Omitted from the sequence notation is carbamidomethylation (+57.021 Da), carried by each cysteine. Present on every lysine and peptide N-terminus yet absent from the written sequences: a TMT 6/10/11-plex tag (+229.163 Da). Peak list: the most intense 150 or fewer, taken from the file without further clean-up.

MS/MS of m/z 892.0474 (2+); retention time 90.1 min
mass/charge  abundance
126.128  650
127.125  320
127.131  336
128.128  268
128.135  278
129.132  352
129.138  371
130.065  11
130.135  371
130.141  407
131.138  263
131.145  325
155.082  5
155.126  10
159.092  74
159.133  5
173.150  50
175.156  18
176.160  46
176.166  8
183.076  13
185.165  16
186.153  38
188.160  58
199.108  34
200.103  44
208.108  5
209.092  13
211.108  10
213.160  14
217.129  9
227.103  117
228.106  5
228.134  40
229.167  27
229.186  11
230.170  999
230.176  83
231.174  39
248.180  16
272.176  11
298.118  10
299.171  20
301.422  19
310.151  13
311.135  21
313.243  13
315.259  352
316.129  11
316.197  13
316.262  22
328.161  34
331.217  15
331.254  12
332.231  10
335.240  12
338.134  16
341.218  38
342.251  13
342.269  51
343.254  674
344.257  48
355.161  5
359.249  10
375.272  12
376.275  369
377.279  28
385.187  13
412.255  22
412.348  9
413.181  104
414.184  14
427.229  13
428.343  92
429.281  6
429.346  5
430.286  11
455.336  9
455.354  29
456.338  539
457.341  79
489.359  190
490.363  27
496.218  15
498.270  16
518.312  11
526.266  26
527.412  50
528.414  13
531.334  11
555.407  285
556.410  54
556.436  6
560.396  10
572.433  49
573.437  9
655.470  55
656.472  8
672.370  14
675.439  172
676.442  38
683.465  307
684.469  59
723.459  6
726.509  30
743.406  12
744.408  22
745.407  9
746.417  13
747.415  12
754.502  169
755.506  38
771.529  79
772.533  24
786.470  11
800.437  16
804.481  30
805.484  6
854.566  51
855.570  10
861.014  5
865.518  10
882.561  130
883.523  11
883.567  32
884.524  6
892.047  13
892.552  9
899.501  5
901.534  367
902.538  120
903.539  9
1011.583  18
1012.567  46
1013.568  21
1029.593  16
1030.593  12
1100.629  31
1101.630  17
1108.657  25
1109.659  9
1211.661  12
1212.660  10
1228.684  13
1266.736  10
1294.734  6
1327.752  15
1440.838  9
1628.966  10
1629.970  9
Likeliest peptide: IIVQAQPEWLK
P(correct): 0.99
Molecular formula: C79[13C]8H141N17[15N]2O20
Calculated monoisotopic mass: 1782.0809 Da
Mass error: -0.4 ppm
Explained intensity: 90%
From protein: Contactin-2 (Cntn2, Q61330)
Protein positions: 323-333
Organism: Mus musculus
Neutral mass: 1782.080 Da
Ion assignments: 376.275 y1, 489.359 y2, 675.439 y3, 804.481 y4, 901.534 y5, 1029.593 y6, 1100.629 y7, 1228.684 y8, 1327.752 y9, 1440.838 y10, 343.254 b1, 456.338 b2, 555.407 b3, 683.465 b4, 754.502 b5, 882.561 b6, 1108.657 b8, 1294.734 b9, 359.249 y1-NH3, 786.470 y4-H2O, 1011.583 y6-H2O, 1012.567 y6-NH3, 1211.661 y8-NH3, 315.259 a1, 428.343 a2, 527.412 a3, 655.470 a4, 726.509 a5, 854.566 a6, 1266.736 a9, 892.047 precursor^2, 185.165 IV-CO internal, 199.108 PE-CO internal, 200.103 QA internal, 209.092 PE-H2O internal, 213.160 IV internal, 227.103 PE internal, 228.134 VQ internal, 298.118 EW-H2O internal, 299.171 VQA internal, 316.129 EW internal, 328.161 QAQ internal, 341.218 IVQ internal, 355.161 QPE internal, 412.255 IVQA internal, 413.181 PEW internal, 427.229 VQAQ internal, 526.266 PEWL internal, 159.092 immonium W, 230.170 tag ion, 126.128 reporter ion, 127.125 reporter ion, 127.131 reporter ion, 128.128 reporter ion, 128.135 reporter ion, 129.132 reporter ion, 129.138 reporter ion, 130.135 reporter ion, 130.141 reporter ion, 131.138 reporter ion, 131.145 reporter ion, 228.106 PE internal isotope, 231.174 tag ion isotope, 316.262 a1 isotope, 344.257 b1 isotope, 377.279 y1 isotope, 414.184 PEW internal isotope, 429.346 a2 isotope, 457.341 b2 isotope, 490.363 y2 isotope, 528.414 a3 isotope, 556.410 b3 isotope, 656.472 a4 isotope, 676.442 y3 isotope, 684.469 b4 isotope, 755.506 b5 isotope, 805.484 y4 isotope, 855.570 a6 isotope, 883.567 b6 isotope, 892.552 precursor^2 isotope, 902.538 y5 isotope, 903.539 y5 2nd isotope, 1013.568 y6-NH3 isotope, 1030.593 y6 isotope, 1101.630 y7 isotope, 1109.659 b8 isotope, 1212.660 y8-NH3 isotope

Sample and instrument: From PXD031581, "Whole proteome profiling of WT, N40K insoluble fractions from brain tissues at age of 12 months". Sample from Mus musculus. Sample details: run type: fraction series; material: hippocampus; time: 12 months of age; extract: RIPA-insoluble fraction (8 M urea, 2% SDS); tmt mix: wild type and N40K transgenic; fraction: 28. The peptides come from proteins digested with trypsin. Acquisition details: instrument Q Exactive HF, fragmentation HCD.